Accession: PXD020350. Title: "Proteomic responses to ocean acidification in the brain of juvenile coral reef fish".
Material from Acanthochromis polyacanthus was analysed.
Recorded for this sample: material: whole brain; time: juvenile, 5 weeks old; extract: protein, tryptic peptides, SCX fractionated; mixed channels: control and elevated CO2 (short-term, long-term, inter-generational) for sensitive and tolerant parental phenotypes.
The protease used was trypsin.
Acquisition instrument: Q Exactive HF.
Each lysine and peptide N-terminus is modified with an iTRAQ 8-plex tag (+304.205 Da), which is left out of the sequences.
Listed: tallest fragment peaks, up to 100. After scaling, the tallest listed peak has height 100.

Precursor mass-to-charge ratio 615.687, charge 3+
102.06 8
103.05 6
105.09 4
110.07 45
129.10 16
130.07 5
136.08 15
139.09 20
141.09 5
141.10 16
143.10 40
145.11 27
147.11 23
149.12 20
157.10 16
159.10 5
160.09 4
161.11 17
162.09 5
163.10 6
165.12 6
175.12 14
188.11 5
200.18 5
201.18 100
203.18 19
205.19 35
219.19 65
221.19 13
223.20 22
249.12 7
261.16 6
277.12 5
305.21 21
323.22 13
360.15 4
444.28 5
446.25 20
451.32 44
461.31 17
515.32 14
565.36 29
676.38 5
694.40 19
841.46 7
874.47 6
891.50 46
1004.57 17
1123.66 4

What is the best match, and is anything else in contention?
RAPFDLFENK, confident

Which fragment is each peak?
ion	m/z
immonium E	102.06
intact tag	305.21
int. PFD	360.15
b_5++	446.25
y_1	451.32
b_1	461.31
b_2-NH3	515.32
y_2	565.36
y_3-H2O	676.38
y_3	694.40
y_4	841.46
b_5-NH3	874.47
b_5	891.50
b_6	1004.57

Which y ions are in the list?
y1, y2, y3 and y4.

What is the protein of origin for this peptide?
Heat shock protein 90, alpha (cytosolic), class A member 1, tandem duplicate 2 (A0A3Q1FFI4), residues 341 to 350; the same sequence is also encoded elsewhere (other genes: 2).

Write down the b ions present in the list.
b1, b5 and b6.

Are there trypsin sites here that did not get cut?
1, located after R1.